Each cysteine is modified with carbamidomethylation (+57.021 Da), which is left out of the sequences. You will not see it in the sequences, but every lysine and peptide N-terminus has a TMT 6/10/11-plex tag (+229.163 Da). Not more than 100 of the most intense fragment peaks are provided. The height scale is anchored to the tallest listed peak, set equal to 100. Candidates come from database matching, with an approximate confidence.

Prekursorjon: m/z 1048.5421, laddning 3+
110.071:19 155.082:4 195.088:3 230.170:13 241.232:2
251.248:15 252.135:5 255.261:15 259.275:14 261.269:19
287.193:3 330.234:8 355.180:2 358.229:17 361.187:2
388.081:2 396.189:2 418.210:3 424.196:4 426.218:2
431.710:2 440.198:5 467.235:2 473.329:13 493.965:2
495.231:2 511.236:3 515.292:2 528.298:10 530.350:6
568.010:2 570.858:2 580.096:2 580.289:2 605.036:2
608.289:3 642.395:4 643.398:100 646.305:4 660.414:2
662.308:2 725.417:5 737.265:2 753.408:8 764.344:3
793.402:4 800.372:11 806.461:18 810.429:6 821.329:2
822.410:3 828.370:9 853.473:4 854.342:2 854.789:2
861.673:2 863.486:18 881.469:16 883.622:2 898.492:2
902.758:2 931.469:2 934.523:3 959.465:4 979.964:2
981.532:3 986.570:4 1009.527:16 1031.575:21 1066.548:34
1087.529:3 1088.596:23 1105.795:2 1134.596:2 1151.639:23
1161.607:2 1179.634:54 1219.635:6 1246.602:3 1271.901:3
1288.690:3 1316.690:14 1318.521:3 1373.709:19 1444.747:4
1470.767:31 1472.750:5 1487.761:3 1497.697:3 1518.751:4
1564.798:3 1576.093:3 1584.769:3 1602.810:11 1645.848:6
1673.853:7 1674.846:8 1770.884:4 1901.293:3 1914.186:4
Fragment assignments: [(473.33, "y2 +PK"), (530.35, "y3 +G"), (643.40, "y4 +P[Oxidation]"), (806.46, "y5 +Y"), (863.49, "y6 +G"), (934.52, "y7 +A"), (1031.58, "y8 +P"), (1088.60, "y9 +G"), (1219.64, "y10 +M"), (1470.77, "y13 +PGP"), (287.19, "b1 +G"), (358.23, "b2 +A"), (528.30, "b4 +P[Oxidation]G"), (753.41, "b6 +PQ"), (810.43, "b7 +G"), (881.47, "b8 +A"), (1009.53, "b9 +Q"), (1066.55, "b10 +G"), (1179.63, "b11 +L"), (1316.69, "b12 +H"), (1373.71, "b13 +G"), (1444.75, "b14 +A"), (1602.81, "b16 +TG"), (1673.85, "b17 +A"), (793.40, "b7-NH3"), (1161.61, "b11-H2O"), (330.23, "a2"), (725.42, "a6"), (853.47, "a8"), (981.53, "a9"), (1151.64, "a11"), (1288.69, "a12"), (155.08, "int(GP)"), (195.09, "int(HG)"), (252.14, "int(PGP)"), (396.19, "int(P[Oxidation]GPQ)"), (440.20, "int(PGPMG)"), (511.24, "int(PMGPAG)"), (110.07, "Imm-H"), (230.17, "whole tag"), (1674.85, "b17 isotope")]
Top hit: GAP[Oxidation]GPQGAQGLHGATGAPGPMGPAGYP[Oxidation]GPK [fair, 75%]; else other [speculative, 25%]

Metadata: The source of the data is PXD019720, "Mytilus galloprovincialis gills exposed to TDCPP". Sample origin: Mytilus galloprovincialis. Sample conditions: run type: fraction series; material: gills; mixed conditions: control, solvent control (acetone) and TDCPP 10 µg/L at 7 and 28 days; extract: high pH reversed-phase peptide fraction; fraction: fraction 6. Cleaved with trypsin. The measurements were made on LTQ Orbitrap Elite.